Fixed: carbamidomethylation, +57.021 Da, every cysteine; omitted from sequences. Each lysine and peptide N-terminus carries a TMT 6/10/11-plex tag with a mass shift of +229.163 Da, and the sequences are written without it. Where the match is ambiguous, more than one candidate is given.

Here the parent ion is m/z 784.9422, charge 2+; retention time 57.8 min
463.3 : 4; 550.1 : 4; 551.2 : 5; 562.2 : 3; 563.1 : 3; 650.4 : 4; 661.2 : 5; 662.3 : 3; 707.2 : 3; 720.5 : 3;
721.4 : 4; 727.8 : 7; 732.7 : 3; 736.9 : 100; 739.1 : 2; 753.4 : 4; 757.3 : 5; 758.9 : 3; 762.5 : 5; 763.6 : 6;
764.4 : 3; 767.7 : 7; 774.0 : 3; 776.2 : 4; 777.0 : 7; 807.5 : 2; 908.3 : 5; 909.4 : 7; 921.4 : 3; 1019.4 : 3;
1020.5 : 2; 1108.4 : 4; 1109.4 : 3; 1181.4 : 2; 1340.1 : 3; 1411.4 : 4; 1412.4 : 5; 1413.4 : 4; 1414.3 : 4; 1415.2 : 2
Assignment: CATVTSAVSSK
ID confidence: 0.90
Calculated mass: 1567.8645 Da | Intensity explained: 13% | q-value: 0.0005 | Measured neutral mass: 1567.870 Da | Residues the ladder does not order: C1-A2, T5-S6, A7-V8, S10-K11
Labelled peaks: 908.3 y7 | 661.2 b4 | 463.3 y2 | 550.1 y3 | 1108.4 y9 | 1019.4 b8 | 562.2 b3 | 720.5 y5 | 1020.5 b8 13C

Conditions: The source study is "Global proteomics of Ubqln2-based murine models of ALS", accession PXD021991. Organisms in this study: Homo sapiens and Mus musculus. The sample: material: hippocampus; tmt channels: Ubqln2 knockout and wild type littermates mixed; method: TMT10-plex SPS-MS3, Orbitrap Fusion; fraction: 8. Proteins were digested with trypsin. Fragmentation mode: CID. Fragment m/z values are accurate only to about 0.5.